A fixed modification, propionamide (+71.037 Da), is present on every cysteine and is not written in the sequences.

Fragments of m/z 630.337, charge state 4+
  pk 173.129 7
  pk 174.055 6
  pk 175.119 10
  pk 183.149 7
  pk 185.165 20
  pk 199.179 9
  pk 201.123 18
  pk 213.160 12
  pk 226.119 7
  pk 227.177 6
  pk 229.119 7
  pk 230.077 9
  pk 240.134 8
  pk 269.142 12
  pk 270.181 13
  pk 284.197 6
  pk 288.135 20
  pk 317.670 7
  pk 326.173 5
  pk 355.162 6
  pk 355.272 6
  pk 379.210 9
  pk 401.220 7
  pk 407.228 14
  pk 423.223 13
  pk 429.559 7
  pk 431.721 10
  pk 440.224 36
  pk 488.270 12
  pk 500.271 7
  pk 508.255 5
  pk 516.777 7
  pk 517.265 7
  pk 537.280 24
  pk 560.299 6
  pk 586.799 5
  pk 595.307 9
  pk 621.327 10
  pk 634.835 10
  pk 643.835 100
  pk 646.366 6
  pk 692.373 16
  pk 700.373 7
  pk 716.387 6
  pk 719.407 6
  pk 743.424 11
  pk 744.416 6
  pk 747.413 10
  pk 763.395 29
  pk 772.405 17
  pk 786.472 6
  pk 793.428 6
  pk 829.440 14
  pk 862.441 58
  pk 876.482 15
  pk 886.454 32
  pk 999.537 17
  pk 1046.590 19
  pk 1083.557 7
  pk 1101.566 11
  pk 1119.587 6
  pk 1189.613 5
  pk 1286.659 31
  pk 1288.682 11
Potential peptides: {"RPGEPPLDLGSIPW[Trp->Kynurenin]LGHALEFGR": "probable, 90%"}
Mods: oxidation to kynurenine on W14
Calculated monoisotopic mass: 2517.3128 Da
Bond coverage: 18 of 22
From protein: Prostacyclin synthase (Ptgis, O35074)
Residues: 27-49
Organism: Mus musculus
Order not fixed by the main ion series: R1-E4, F21-G22
Interpreted peaks:
y1: 175.119
y3: 379.210
y4: 508.255
y5: 621.327
y6: 692.373
y7: 829.440
y8: 886.454
y9: 999.537
y9^2: 500.271
y10: 1189.613
y10^2: 595.307
y11: 1286.659
y11^2: 643.835
y11^3: 429.559
y12^2: 700.373
y14^2: 772.405
b4: 440.224
b5: 537.280
b5^2: 269.142
b6^2: 317.670
b7: 747.413
b8: 862.441
b8^2: 431.721
b9^2: 488.270
b10^2: 516.777
b11: 1119.587
b11^2: 560.299
y10-NH3^2: 586.799
y11-H2O^2: 634.835
y14-H2O^2: 763.395
b11-H2O: 1101.566
int(SI-CO): 173.129
int(SI): 201.123
int(LD): 229.119
int(PW[Trp->Kynurenin]): 288.135
int(PLD): 326.173
int(IPW[Trp->Kynurenin]): 401.220
int(PPLD): 423.223

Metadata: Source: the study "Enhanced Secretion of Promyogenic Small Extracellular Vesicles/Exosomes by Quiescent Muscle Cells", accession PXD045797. The sample was obtained from Mus musculus. Sample conditions: strain: C2C12A2 myoblast subclone; material: small extracellular vesicles (exosomes) from culture supernatant; extract: ultracentrifugation exosome pellet, SDS-PAGE in-gel trypsin digest. Digestion: trypsin. The mass spectrometer used was Orbitrap Exploris 240, with HCD as the fragmentation method.